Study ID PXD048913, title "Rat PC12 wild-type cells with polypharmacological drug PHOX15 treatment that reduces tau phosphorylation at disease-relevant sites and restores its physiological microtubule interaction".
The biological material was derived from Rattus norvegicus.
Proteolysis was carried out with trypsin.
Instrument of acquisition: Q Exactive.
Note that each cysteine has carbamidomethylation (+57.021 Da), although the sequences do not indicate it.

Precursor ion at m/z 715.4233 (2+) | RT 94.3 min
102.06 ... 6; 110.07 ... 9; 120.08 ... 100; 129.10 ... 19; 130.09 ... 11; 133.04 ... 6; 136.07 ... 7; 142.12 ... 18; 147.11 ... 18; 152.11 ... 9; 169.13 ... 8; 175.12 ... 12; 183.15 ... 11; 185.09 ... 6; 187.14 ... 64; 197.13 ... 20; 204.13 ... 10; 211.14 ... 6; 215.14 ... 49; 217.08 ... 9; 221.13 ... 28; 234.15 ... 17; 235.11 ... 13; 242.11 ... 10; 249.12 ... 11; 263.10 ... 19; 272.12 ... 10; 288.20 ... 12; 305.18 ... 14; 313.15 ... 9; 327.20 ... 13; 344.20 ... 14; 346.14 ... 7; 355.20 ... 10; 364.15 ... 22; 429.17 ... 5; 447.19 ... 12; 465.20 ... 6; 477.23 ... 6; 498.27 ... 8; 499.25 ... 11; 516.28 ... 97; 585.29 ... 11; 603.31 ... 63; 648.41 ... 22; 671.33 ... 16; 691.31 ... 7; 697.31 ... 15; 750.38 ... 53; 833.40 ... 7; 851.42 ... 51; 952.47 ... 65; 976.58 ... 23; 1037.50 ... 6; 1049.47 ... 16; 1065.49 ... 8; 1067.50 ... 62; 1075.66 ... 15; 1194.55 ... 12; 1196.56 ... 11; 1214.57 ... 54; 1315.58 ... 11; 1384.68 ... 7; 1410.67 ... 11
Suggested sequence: SGPIVGGTLPPPPIK [0.90]
Modified residues: none; Matched intensity: 11%; Backbone bonds with an ion: 5 of 14; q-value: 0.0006; Organism: Rattus norvegicus; Order taken from the database: S1-P3, G6-L9, P10-I14
Labelled peaks:
102.06 ... 6 = none; 110.07 ... 9 = none; 120.08 ... 100 = none; 129.10 ... 19 = y1-H2O; 130.09 ... 11 = y1-NH3; 133.04 ... 6 = none; 136.07 ... 7 = none; 142.12 ... 18 = none; 147.11 ... 18 = y1; 152.11 ... 9 = none; 169.13 ... 8 = none; 175.12 ... 12 = none; 183.15 ... 11 = none; 185.09 ... 6 = none; 187.14 ... 64 = none; 197.13 ... 20 = none; 204.13 ... 10 = none; 211.14 ... 6 = none; 215.14 ... 49 = none; 217.08 ... 9 = none; 221.13 ... 28 = none; 234.15 ... 17 = none; 235.11 ... 13 = none; 242.11 ... 10 = b3; 249.12 ... 11 = none; 263.10 ... 19 = none; 272.12 ... 10 = none; 288.20 ... 12 = none; 305.18 ... 14 = none; 313.15 ... 9 = none; 327.20 ... 13 = a4; 344.20 ... 14 = none; 346.14 ... 7 = none; 355.20 ... 10 = b4; 364.15 ... 22 = none; 429.17 ... 5 = none; 447.19 ... 12 = none; 465.20 ... 6 = none; 477.23 ... 6 = none; 498.27 ... 8 = none; 499.25 ... 11 = none; 516.28 ... 97 = none; 585.29 ... 11 = none; 603.31 ... 63 = none; 648.41 ... 22 = y6; 671.33 ... 16 = none; 691.31 ... 7 = none; 697.31 ... 15 = none; 750.38 ... 53 = none; 833.40 ... 7 = none; 851.42 ... 51 = none; 952.47 ... 65 = none; 976.58 ... 23 = y10; 1037.50 ... 6 = none; 1049.47 ... 16 = none; 1065.49 ... 8 = none; 1067.50 ... 62 = none; 1075.66 ... 15 = y11; 1194.55 ... 12 = none; 1196.56 ... 11 = none; 1214.57 ... 54 = none; 1315.58 ... 11 = none; 1384.68 ... 7 = none; 1410.67 ... 11 = none
Another precursor seems to contribute: LTFDTTFSPNTGK/2 at m/z 714.85, with y2 204.13, b2 215.14, y3 305.18, y5 516.28, y6 603.31, y7 750.38, y8 851.42, y10 1067.50, y11 1214.57